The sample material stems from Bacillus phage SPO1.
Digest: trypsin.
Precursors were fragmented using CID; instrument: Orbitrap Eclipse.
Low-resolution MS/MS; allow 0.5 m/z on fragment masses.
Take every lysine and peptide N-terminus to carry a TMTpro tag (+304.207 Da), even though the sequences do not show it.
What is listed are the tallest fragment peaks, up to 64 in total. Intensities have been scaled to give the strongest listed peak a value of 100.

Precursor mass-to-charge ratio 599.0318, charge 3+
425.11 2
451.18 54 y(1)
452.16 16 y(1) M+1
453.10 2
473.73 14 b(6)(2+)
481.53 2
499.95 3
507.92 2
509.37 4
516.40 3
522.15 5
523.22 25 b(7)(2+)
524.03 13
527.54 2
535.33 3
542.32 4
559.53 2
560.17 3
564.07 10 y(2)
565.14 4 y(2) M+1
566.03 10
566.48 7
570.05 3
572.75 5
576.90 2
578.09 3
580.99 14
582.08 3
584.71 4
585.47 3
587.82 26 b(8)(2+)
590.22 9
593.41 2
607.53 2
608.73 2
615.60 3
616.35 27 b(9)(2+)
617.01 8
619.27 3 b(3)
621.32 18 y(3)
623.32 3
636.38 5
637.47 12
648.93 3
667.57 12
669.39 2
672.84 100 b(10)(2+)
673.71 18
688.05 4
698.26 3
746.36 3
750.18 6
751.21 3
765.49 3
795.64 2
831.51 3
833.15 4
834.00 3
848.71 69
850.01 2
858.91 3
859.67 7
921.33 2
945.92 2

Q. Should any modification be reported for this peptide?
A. No modification to report.

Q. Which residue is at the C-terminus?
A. The residue is lysine (K).

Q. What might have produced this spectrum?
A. {"EANTILVEGIK": "98%"}

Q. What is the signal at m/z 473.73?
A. Ion: b(6)(2+). m/z: 473.73. Corresponds to the first 6 residues (EANTIL), charge 2+.

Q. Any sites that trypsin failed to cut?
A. Zero.